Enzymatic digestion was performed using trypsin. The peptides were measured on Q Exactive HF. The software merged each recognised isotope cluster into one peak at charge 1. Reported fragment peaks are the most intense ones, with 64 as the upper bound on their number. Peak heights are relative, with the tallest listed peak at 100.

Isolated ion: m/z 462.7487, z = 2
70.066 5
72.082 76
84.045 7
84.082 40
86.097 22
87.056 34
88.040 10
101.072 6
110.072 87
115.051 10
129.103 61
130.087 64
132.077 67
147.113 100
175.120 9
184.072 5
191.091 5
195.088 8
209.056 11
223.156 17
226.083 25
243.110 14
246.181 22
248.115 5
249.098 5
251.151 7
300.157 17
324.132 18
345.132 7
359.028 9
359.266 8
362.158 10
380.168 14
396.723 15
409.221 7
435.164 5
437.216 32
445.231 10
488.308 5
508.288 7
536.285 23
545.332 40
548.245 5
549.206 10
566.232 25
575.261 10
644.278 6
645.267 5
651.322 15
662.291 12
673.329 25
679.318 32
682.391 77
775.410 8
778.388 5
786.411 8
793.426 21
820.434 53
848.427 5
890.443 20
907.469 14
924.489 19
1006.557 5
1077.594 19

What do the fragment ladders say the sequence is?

The precursor m/z of 462.7487 at charge 2+ translates to a neutral mass of 923.483 Da.

The y series goes from the C-terminus, and its starting value is water plus a proton (19.018):
y1 147.113: +128.095 = K
y2 246.181: +99.068 = V
y3 359.266: +113.085 = L/I
y4 488.308: +129.042 = E
y5 545.332: +57.024 = G
y6 682.391: +137.059 = H
Remaining mass between the last y ion and MH+: 242.10 = a gap, perhaps N + Q

We read the b series from the N-terminus, starting from a proton (1.007):
b2 243.110: +242.103 = a gap, perhaps N + Q
b3 380.168: +137.058 = H
b? 566.232: +186.064 = a gap, perhaps W, or A + D, or E + G
b? 679.318: +113.086 = L/I
b? 778.388: +99.070 = V
Last b -> MH+ - H2O (whole peptide): 128.09 = K

Together the steps give {242.103}HGELVK, with each open stretch written as its mass. Each L may be isoleucine.

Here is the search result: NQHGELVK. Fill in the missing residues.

NQ accounts for the 242.103 gap (calc. 242.102).
Whole peptide: calculated 923.482 Da, measured 923.483.

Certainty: 0.99
Explained peaks:
ion	m/z
immonium V	72.082
immonium E-H2O	84.045
immonium K-NH3	84.082
immonium L/I	86.097
a1+	87.056
immonium Q	101.072
immonium H	110.072
y1-H2O+	129.103
y1-NH3+	130.087
y1+	147.113
HG internal	195.088
b2-NH3+	226.083
b2+	243.110
y2+	246.181
GEL internal	300.157
HGE internal	324.132
y3+	359.266
b3-H2O+	362.158
b3+	380.168
y7-H2O++	396.723
HGEL internal	437.216
y4+	488.308
y5+	545.332
b5-NH3+	549.206
b5+	566.232
a6+	651.322
b6-NH3+	662.291
b6+	679.318
y6+	682.391
b7+	778.388
y7-NH3+	793.426
prec+	924.489